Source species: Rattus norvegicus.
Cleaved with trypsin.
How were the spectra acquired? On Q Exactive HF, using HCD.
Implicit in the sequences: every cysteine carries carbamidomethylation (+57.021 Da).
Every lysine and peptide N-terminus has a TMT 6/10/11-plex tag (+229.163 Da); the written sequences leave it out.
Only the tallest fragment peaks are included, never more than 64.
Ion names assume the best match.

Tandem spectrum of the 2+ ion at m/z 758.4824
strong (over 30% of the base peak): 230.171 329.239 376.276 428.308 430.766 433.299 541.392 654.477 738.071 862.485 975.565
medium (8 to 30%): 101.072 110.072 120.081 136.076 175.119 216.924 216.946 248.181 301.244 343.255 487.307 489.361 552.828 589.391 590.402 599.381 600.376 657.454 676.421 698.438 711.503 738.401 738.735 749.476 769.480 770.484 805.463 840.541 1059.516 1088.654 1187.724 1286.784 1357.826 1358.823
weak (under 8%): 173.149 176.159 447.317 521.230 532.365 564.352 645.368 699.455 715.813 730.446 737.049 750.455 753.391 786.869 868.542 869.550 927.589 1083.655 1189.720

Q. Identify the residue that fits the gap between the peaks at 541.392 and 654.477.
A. That is a gap of 113.085, so it matches leucine or isoleucine (L/I) (residue mass 113.084).

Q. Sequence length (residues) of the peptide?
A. The peptide is 11 residues long.

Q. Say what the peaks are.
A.
230.171,cleaved tag
862.485,y7
329.239,b1
541.392,b3
428.308,b2
376.276,y1
654.477,b4
975.565,y8
433.299,y2
1088.654,y9
1187.724,y10
676.421,y5
301.244,a1
589.391,y4
840.541,b6
749.476,precursor-H2O++
805.463,y6
711.503,b5
532.365,y3
1083.655,b9

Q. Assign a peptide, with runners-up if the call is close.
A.
1. VVLIGESGVGK [very high]

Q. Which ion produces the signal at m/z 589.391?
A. Identity of m/z 589.391: y4 - the last 4 residues (GVGK), charge 1+.

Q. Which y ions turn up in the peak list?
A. y1, y2, y3, y4, y5, y6, y7, y8, y9 and y10.

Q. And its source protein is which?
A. Ras-related protein Rab-25 (Rab25, A6J685), residues 15 to 25.